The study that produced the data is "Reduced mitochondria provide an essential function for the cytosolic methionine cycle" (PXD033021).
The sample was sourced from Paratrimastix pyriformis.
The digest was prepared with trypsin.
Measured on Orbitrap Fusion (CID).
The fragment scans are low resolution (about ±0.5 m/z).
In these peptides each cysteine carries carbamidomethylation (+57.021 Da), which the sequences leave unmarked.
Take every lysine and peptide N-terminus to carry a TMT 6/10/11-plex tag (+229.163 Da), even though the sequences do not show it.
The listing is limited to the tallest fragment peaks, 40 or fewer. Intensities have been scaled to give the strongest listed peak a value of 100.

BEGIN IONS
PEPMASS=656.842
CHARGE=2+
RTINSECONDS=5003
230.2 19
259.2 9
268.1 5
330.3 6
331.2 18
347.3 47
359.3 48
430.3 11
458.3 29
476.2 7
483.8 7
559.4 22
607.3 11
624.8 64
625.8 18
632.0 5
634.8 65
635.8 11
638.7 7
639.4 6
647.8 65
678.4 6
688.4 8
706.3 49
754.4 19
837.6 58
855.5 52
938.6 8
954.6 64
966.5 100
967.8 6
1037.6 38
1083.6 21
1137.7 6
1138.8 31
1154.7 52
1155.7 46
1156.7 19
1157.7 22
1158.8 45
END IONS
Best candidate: EVTFMEATR (99%)
Modified residues: only the fixed ones | Intensity explained: 62% | Backbone bonds with an ion: 8 of 8 | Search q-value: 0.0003 | Protein match: Ras-related protein Rab-4B (PAPYR_10434, A0ABQ8UA74) | Residues: 130-138 | Observed mass: 1311.669 Da
Peaks accounted for: y3 at 347.3; y4 at 476.2; y5 at 607.3; y6 at 754.4; y7 at 855.5; y8 at 954.6; b1 at 359.3; b3 at 559.4; b4 at 706.3; b5 at 837.6; b6 at 966.5; b7 at 1037.6; b8 at 1138.8; y2-17 at 259.2; y3-17 at 330.3; b4-18 at 688.4; a1 at 331.2; a2 at 430.3; a4 at 678.4; a6 at 938.6; b2 or y4-18 at 458.3; prec-18^2 at 647.8